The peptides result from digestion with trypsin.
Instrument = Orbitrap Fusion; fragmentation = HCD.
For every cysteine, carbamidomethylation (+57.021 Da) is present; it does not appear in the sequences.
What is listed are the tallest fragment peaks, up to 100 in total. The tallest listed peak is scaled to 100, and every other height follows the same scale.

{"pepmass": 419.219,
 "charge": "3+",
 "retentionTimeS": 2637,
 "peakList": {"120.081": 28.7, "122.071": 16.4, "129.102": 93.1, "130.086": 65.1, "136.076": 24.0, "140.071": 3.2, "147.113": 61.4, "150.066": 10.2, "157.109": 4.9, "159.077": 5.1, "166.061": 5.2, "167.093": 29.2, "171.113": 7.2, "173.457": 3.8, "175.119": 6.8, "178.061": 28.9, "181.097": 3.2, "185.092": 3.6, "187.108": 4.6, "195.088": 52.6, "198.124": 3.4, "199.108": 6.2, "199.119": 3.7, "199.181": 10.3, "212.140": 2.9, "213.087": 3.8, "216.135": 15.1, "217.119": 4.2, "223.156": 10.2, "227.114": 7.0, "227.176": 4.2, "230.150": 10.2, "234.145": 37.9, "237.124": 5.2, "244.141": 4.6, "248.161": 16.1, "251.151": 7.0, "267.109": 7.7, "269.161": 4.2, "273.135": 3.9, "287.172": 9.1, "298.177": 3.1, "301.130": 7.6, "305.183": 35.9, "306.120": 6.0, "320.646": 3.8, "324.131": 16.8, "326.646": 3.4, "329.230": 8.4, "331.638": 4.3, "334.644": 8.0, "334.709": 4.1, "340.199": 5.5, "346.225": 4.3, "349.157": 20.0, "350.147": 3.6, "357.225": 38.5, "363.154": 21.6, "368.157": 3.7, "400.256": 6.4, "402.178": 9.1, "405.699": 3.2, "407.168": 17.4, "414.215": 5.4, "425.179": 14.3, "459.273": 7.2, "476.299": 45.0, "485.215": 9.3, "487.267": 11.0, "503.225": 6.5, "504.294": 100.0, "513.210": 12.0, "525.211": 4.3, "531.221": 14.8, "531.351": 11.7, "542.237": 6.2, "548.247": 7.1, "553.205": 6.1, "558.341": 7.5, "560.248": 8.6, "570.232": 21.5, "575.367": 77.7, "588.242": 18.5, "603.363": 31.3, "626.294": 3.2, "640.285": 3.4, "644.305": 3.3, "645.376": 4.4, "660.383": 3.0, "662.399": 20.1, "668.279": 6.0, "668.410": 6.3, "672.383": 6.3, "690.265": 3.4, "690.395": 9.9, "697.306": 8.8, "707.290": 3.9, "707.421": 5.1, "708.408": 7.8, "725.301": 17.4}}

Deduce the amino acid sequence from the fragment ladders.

The precursor is at m/z 419.219, its charge is 3+, and its neutral mass is 1254.635 Da.

y series, C-terminal residue first, counted from water plus a proton (19.018):
y1 147.113: +128.095 = K
y2 248.161: +101.048 = T
y3 305.183: +57.022 = G
y5 531.351: +226.168 = perhaps L/I + L/I
y6 668.410: +137.059 = H
Whole peptide (MH+) minus the last y ion: 587.23 = unidentified residues

b series, reading in from the N-terminus, initial value a proton (1.007):
b2 195.088: +194.081 = possibly G + H
b3 324.131: +129.043 = E
b4 425.179: +101.048 = T
b5 588.242: +163.063 = Y
b6 725.301: +137.059 = H

Putting the steps together: <194.081>ETYH<226.168>GTK. This is not a full sequence.

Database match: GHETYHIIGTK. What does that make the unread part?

Gap 194.081 -> GH (194.080)
Gap 226.168 -> II (226.168)
The whole peptide comes to 1254.636 Da, against 1254.635 measured.

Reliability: 99%
Marked peaks:
y_1-H2O 129.102
y_1-NH3 130.086
Y immonium 136.076
y_1 147.113
a_2 167.093
b_2 195.088
y_2-H2O 230.150
y_2 248.161
y_3-H2O 287.172
y_3 305.183
b_3-H2O 306.120
b_3 324.131
y_6++ 334.709
internal HET-H2O 350.147
b_6++ 363.154
internal HET 368.157
y_4-H2O 400.256
internal TYH 402.178
b_4-H2O 407.168
internal YHI 414.215
b_4 425.179
internal HETY 531.221
y_5 531.351
a_5 560.248
b_5-H2O 570.232
b_5 588.242
y_6 668.410
a_6 697.306
b_6-H2O 707.290
b_6 725.301
Likely interfering peptide: RSLFVSK, charge 2, m/z 418.75; its peaks: y_2 234.145, b_2 244.141, b_3 357.225, b_4 504.294, b_5 603.363, b_6 690.395